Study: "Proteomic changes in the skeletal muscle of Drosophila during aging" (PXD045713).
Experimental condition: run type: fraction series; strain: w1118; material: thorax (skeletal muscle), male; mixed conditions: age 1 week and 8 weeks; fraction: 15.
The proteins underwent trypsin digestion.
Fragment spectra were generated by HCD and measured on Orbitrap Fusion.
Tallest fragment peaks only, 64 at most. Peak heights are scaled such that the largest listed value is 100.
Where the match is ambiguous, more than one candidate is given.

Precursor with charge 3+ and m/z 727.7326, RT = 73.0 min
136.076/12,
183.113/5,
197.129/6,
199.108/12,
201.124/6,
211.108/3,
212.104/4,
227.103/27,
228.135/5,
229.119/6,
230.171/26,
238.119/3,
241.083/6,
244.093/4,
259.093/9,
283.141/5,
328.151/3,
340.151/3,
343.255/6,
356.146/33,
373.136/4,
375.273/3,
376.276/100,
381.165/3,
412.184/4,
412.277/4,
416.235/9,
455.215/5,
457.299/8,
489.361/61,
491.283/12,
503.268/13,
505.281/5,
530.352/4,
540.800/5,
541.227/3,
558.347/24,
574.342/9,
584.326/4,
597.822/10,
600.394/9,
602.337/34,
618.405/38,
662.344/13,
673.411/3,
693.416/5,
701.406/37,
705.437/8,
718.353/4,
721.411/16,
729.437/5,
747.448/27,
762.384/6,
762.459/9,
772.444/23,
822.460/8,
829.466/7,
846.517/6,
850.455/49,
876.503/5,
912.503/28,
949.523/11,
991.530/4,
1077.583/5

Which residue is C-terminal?
Lysine [K].

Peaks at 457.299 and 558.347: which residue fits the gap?
The separation is 101.048, consistent with threonine (T) at residue mass 101.048.

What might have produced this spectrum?
#1 [TMT6plex]-LNTYEVQLDNGSEIK[TMT6plex]	very high

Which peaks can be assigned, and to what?
mz,ion
376.276,y1+
489.361,y2+
850.455,b5+
618.405,y3+
230.171,cleaved tag
558.347,b3+
721.411,b4+
136.076,Y immonium
949.523,b6+
762.459,y5+
600.394,y3-H2O+
457.299,b2+
705.437,y4+
822.460,a5+
201.124,internal EV-CO
229.119,internal EV
343.255,b1+
1077.583,b7+
228.135,internal VQ
876.503,y6+
693.416,a4+
991.530,y7+
530.352,a3+
211.108,internal EV-H2O

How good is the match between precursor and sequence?
The error is +1.3 ppm, given a calculated m/z of 727.7316.